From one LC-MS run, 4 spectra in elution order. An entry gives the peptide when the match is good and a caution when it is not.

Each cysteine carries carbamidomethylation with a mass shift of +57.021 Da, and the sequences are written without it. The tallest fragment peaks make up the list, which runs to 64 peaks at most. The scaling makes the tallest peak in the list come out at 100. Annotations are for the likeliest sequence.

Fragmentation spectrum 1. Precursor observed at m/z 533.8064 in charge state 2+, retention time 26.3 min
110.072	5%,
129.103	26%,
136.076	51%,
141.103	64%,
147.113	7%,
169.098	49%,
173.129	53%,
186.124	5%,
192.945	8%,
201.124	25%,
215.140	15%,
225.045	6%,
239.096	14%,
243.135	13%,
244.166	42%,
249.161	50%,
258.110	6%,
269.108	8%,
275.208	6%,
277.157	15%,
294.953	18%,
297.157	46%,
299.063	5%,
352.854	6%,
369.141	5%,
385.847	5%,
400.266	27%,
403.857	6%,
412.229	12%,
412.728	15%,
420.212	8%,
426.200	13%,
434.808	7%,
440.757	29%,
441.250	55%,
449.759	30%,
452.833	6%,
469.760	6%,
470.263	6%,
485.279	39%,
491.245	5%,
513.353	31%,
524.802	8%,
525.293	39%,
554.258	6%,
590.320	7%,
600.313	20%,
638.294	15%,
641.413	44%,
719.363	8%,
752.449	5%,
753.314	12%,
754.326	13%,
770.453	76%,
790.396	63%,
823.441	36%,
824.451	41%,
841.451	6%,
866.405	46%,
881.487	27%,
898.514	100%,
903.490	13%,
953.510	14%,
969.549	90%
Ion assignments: 129.103 = y1-H2O+, 141.103 = a2+, 147.113 = y1+, 169.098 = b2+, 244.166 = y2+, 258.110 = internal-QE, 297.157 = b3+, 400.266 = y3+, 412.229 = b7++, 426.200 = b4+, 440.757 = y7-H2O++, 441.250 = y7-NH3++, 449.759 = y7++, 485.279 = y8++, 513.353 = y4+, 524.802 = prec-H2O++, 525.293 = prec-NH3++, 554.258 = b5+, 641.413 = y5+, 752.449 = y6-H2O+, 770.453 = y6+, 823.441 = b7+, 881.487 = y7-NH3+, 898.514 = y7+, 969.549 = y8+
ID: PAQEQLRPK, high
Error: +4.8 ppm

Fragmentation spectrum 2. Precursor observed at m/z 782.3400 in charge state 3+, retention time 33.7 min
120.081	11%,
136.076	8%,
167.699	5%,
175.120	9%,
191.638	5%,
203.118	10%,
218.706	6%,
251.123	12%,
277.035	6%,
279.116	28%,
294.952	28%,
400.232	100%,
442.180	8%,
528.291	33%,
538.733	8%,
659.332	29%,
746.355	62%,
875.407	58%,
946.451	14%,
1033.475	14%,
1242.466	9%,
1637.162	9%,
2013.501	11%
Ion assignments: 120.081 = imm F, 136.076 = imm Y, 175.120 = y1+, 251.123 = a2+, 279.116 = b2+, 400.232 = y3+, 442.180 = b3+, 528.291 = y4+, 659.332 = y5+, 746.355 = y6+, 875.407 = y7+, 946.451 = y8+, 1033.475 = y9+
ID: FMYNQEQQENSAESMQPQR, high
Error: +5.7 ppm

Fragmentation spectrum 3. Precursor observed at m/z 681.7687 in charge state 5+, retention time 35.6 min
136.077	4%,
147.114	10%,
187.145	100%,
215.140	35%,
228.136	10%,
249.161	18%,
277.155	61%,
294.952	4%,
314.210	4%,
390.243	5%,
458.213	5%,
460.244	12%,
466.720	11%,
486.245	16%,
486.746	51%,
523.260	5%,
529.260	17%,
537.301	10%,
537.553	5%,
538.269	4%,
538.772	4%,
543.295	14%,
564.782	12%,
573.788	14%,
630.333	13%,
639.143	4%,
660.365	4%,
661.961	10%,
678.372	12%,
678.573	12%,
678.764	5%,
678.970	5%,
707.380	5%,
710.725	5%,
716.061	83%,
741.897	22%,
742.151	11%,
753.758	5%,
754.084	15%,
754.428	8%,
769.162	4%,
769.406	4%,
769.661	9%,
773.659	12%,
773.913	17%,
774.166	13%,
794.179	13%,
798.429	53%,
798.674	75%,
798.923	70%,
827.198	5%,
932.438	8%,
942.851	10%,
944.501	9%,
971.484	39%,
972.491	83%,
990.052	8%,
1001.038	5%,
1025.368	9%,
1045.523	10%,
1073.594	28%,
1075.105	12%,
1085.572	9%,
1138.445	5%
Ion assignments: 147.114 = y1+, 187.145 = a2+, 215.140 = b2+, 314.210 = b3+, 529.260 = b9-H2O++, 538.269 = b9++, 538.772 = b9++ isotope, 564.782 = b10-H2O++, 573.788 = b10++, 630.333 = b11++, 678.372 = prec-NH3^5, 678.573 = prec-NH3^5 isotope, 716.061 = y18+++, 753.758 = y19+++, 769.406 = b14-H2O++, 1073.594 = y18++
ID: TLVEHHEQTALPAQEQLRPKPQLEQENIK, low

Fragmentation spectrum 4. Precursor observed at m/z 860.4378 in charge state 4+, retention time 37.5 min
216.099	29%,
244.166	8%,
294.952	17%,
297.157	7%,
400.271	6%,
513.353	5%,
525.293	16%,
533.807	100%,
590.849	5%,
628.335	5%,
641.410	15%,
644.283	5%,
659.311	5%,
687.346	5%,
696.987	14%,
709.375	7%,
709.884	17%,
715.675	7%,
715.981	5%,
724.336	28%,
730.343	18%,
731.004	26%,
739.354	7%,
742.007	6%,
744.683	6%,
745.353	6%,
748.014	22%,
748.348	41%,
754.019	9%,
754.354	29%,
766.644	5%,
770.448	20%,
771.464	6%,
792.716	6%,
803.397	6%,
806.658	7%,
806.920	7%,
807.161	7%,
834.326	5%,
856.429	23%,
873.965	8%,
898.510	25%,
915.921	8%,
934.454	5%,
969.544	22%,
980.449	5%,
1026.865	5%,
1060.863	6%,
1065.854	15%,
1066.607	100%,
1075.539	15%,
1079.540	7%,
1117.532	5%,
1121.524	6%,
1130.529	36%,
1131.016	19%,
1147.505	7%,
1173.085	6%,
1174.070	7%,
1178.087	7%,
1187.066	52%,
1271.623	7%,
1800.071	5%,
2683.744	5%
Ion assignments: 216.099 = b2+, 244.166 = y2+, 297.157 = internal-PAQ, 400.271 = y3+, 513.353 = y4+, 525.293 = y9-NH3++, 533.807 = y9++, 628.335 = y16+++, 641.410 = y5+, 644.283 = b6+, 730.343 = b19+++, 739.354 = b7-H2O+, 754.019 = b20+++, 770.448 = y6+, 806.658 = y28++++, 898.510 = y7+, 915.921 = b16++, 969.544 = y8+, 980.449 = b17++, 1065.854 = b28+++, 1066.607 = y9+, 1121.524 = b20-H2O++, 1130.529 = b20++, 1187.066 = b21++
ID: SQFSGHLQNDTLVEHHEQTALPAQEQLRPK, high
Error: +4.2 ppm

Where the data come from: The specimen is from Homo sapiens. Fragmentation was carried out by HCD.